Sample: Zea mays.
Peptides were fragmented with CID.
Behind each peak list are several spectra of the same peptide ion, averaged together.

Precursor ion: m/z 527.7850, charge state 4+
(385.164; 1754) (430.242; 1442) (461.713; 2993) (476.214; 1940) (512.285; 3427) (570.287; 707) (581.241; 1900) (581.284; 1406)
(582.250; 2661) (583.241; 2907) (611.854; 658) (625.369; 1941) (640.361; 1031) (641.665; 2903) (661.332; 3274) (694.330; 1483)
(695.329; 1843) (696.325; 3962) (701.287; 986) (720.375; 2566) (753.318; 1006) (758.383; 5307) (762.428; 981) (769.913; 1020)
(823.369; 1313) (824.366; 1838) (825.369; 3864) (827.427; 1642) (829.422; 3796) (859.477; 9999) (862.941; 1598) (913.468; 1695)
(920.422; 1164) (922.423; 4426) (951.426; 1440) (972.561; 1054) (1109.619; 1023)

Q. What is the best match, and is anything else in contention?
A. GKPTADVC[+57.0215]GIHIPHISLHR
Chance of being right: 0.99

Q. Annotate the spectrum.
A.
- y4, 512.29
- y5, 625.37
- y6, 762.43
- y7, 859.48
- y7++, 430.24
- y8, 972.56
- y9, 1109.62
- y10++, 611.85
- y11++, 640.36
- y12++, 720.38
- y13++, 769.91
- y14++, 827.43
- y15++, 862.94
- y16++, 913.47
- y17+++, 641.67
- b6, 570.29
- internal PTAD, 385.16

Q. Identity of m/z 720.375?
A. m/z 720.375 represents y12++, namely the last 12 residues (CGIHIPHISLHR), charge 2+.

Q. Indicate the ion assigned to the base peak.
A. The signal at m/z 859.477 corresponds to y7, namely the last 7 residues (PHISLHR), charge 1+.

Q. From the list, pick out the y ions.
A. y4, y5, y6, y7, y8, y9, y10, y11, y12, y13, y14, y15, y16 and y17.

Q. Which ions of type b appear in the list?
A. b6.